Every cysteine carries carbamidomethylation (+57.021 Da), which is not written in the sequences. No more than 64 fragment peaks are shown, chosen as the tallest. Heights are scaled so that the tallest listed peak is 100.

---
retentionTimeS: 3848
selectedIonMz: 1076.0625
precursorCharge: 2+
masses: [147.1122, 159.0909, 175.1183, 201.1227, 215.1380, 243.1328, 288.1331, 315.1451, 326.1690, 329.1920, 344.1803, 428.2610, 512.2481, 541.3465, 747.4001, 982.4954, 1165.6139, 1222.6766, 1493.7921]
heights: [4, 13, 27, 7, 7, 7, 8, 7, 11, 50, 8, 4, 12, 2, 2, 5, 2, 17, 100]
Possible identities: {"ELTWQPSSPDIEGAVLVPGR": 0.90}
Mods: none
Measured neutral mass: 2150.110 Da
Stretches of unproven order: E1-L2, W4-Q5, P6-S8, P9-V15, P18-G19
Fragment matches:
- immonium W, 159.0909
- y1, 175.1183
- a2, 215.1380
- b2, 243.1328
- int(TW), 288.1331
- int(WQ), 315.1451
- b3-H2O, 326.1690
- y3, 329.1920
- b3, 344.1803
- y4, 428.2610
- b4-H2O, 512.2481
- y5, 541.3465
- y15 2+, 747.4001
- y12, 1222.6766
- y15, 1493.7921

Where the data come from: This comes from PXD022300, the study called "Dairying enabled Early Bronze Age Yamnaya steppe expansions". Conditions of this sample: organism: Homo sapiens; material: dental calculus (ancient). Enzyme used for proteolysis: trypsin. The mass spectrometer was Q Exactive HF.